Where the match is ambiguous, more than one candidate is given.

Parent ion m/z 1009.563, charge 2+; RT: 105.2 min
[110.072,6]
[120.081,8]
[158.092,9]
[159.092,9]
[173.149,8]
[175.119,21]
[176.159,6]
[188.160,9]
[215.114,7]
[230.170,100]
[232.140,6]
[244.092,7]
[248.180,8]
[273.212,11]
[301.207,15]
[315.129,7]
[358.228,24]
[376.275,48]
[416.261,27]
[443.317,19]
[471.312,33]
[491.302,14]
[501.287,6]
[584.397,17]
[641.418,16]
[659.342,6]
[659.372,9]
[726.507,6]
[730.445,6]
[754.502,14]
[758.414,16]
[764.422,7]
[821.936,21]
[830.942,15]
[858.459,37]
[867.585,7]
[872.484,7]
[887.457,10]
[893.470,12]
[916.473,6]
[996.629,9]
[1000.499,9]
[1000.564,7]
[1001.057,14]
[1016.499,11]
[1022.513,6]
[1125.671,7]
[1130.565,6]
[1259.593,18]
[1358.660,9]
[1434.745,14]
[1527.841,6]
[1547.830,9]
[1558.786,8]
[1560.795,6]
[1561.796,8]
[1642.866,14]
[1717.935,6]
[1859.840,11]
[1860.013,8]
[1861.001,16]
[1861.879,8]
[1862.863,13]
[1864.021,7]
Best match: (+229.16)-AGLLGLLEEMRDDK(+229.16)
Estimated probability: 0.99
Alternatives: n/a
Modifications: a TMT 6/10/11-plex tag on the N-terminus and a TMT 6/10/11-plex tag on K14
Formula: C82[13C]8H154N20[15N]2O27S
Theoretical neutral mass: 2017.1284 Da
Intensity explained: 54%
Order not fixed by the main ion series: M10-D12
Peak labels:
y1: 376.275
y2: 491.302
y5: 893.470
y6: 1022.513
y10: 1434.745
y11: 1547.830
y13: 1717.935
b1: 301.207
b2: 358.228
b3: 471.312
b4: 584.397
b5: 641.418
b6: 754.502
b7: 867.585
b8: 996.629
b9: 1125.671
b12: 1527.841
b12 2+: 764.422
b13: 1642.866
b13 2+: 821.936
a1: 273.212
a3: 443.317
a6: 726.507
prec-H2O 2+: 1000.564
prec-NH3 2+: 1001.057
intact tag: 230.170

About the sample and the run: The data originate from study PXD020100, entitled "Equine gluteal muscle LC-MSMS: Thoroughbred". Sample organism: Equus caballus. Proteins were cut into peptides with trypsin. Recorded on Q Exactive HF.